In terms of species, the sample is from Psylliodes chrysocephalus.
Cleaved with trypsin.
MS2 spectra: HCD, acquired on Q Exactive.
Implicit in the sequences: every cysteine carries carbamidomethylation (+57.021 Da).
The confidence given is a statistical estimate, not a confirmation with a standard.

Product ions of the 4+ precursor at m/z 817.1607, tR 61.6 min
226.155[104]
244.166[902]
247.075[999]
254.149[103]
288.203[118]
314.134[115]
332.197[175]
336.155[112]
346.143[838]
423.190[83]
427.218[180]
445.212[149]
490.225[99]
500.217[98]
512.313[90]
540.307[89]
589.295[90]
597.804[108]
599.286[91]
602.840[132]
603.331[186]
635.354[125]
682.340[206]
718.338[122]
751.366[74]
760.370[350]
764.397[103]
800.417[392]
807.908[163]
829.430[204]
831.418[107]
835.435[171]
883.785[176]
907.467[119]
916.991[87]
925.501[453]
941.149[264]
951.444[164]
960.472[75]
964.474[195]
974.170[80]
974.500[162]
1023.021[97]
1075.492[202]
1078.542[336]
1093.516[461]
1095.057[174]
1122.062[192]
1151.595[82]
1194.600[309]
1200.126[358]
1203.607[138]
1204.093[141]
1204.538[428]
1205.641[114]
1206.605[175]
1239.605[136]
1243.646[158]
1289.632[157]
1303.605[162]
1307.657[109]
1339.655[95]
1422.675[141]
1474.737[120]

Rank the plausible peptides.
DMVVTAYSPLGSPDRPWAKPGDPQLLDDPK (confidence 99%)

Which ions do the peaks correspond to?
y2-H2O: 226.155
y2: 244.166
b2: 247.075
int. TAY: 336.155
b3: 346.143
int. TAYS: 423.190
b4: 445.212
y11-NH3(2+): 589.295
y11(2+): 597.804
b6-H2O: 599.286
int. PQLLDD: 682.340
y22(3+): 800.417
y23(3+): 829.430
y24(3+): 883.785
y25(3+): 907.467
y16(2+): 916.991
y8: 925.501
y26(3+): 941.149
y27(3+): 974.170
y17(2+): 974.500
y18(2+): 1023.021
y20(2+): 1095.057
y21(2+): 1151.595
y11: 1194.600
y22(2+): 1200.126
y23(2+): 1243.646
Probably co-isolated: LAFVEDELEVAEDR (2+), giving b3 332.197, y4 490.225, y6 718.338, y7 831.418, y9 1075.492, y10 1204.538, y11 1303.605